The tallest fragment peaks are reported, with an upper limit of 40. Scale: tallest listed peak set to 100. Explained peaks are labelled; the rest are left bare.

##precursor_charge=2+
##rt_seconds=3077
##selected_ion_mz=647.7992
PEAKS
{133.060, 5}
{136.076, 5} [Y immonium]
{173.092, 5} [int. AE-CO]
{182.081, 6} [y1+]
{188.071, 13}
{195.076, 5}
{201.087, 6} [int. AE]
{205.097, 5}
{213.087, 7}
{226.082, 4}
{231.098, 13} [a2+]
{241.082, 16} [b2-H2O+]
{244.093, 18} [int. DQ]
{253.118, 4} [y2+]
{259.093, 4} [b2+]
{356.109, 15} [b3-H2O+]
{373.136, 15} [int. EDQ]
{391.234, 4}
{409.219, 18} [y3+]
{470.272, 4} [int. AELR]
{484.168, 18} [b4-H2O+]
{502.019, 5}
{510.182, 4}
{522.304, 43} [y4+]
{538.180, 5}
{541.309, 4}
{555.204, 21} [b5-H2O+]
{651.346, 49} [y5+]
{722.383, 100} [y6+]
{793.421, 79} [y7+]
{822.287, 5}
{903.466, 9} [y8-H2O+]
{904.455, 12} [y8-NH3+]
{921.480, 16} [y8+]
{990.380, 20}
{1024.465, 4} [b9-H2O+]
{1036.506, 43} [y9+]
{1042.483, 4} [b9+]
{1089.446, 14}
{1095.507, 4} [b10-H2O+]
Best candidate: EEDQAAELRAY, very high
Mods: none; Explained intensity: 84%; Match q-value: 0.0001; Protein match: Eukaryotic translation initiation factor 3 subunit M (EIF3M, Q7L2H7); Position in protein: 11-21; Precursor neutral mass: 1293.584 Da; Stretches of unproven order: none

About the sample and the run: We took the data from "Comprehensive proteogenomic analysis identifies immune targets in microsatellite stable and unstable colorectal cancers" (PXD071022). Species of origin: Homo sapiens. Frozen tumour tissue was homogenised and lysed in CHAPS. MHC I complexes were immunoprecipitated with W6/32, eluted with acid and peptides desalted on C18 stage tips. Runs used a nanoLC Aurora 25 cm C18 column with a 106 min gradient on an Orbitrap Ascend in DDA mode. The sample: material: primary tumor tissue (sigmoid colon); clinical group: colon adenocarcinoma; extract: HLA class I peptides (W6/32 immunoprecipitation). The analysis was done without digesting the sample with a protease. Spectra were acquired on Orbitrap Ascend.